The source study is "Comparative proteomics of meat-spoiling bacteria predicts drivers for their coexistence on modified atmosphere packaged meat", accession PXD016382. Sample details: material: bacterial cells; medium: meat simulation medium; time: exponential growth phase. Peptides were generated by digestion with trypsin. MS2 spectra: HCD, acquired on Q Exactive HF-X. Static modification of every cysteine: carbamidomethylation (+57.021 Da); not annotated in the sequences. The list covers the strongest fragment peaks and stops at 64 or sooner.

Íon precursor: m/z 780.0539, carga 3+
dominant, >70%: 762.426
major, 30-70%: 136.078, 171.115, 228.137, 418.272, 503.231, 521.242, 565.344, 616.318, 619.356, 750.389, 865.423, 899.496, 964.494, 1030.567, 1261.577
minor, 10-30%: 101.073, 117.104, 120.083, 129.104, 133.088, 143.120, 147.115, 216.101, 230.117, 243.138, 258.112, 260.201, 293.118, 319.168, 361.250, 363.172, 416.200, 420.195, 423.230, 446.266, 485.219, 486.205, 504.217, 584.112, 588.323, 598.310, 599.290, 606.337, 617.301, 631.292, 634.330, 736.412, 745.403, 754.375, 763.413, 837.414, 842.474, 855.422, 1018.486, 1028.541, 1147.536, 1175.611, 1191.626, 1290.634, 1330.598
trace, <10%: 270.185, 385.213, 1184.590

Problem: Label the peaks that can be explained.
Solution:
120.083	imm(F)
129.104	y1-H2O
136.078	imm(Y)
147.115	y1
228.137	int GGL
270.185	int GLV
385.213	int GLVD
423.230	y3
619.356	y5
631.292	b11^2
750.389	y6
754.375	b6
837.414	b7-H2O
855.422	b7
865.423	y7
964.494	y8
1018.486	b8
1147.536	b9
1191.626	y11
1261.577	b11

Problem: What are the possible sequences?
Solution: RPNEWATYEGGLVDMPVFEK [almost certain]

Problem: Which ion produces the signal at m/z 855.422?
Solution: The identity of the m/z 855.422 peak is b7: the first 7 residues (RPNEWAT), charge 1+.

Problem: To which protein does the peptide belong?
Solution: Cof-type HAD-IIB family hydrolase (BTBSAS_40133, A0A291KEW8, Brochothrix thermosphacta), residues 118 to 137.

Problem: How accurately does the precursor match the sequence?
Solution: Against the calculated m/z of 780.0439, the error is +12.8 ppm.